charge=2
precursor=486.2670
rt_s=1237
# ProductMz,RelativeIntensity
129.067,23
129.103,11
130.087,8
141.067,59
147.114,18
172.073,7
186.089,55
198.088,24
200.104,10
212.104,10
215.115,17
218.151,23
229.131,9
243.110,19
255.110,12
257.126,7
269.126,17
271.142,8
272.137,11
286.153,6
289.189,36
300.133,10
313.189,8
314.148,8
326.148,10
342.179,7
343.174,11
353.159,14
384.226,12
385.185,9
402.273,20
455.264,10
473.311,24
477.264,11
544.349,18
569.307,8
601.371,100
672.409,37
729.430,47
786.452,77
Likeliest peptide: GGAGGAGAALAAK
Confidence: 0.99
Mods: none
Monoisotopic mass: 970.5196 Da
Matched intensity: 74%
Backbone bonds with an ion: 10 of 12
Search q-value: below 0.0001
Protein: Ataxin-2-like protein (LOC113495904, A0A7E5VQT9)
Protein's organism: Trichoplusia ni
Observed mass: 970.519 Da
Peak labels: 147.114 y1; 218.151 y2; 289.189 y3; 402.273 y4; 473.311 y5; 544.349 y6; 601.371 y7; 672.409 y8; 729.430 y9; 786.452 y10; 186.089 b3; 243.110 b4; 300.133 b5; 129.103 y1-H2O; 130.087 y1-NH3; 353.159 b6-H2O; 215.115 a4; 272.137 a5; 477.264 precursor-H2O^2; 129.067 int GA; 200.104 int AGA; 257.126 int AGGA; 271.142 int AGAA; 313.189 int GAAL

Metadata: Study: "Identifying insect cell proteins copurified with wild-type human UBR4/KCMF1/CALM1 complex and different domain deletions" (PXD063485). This one is from Trichoplusia ni. Sample details: strain: High Five cells; material: purified recombinant human UBR4/KCMF1/CALM1 complex with copurified insect proteins; extract: HisTrap affinity and size-exclusion purification. enzyme=trypsin. The mass spectrometer used was Orbitrap Exploris 480, with HCD as the fragmentation method.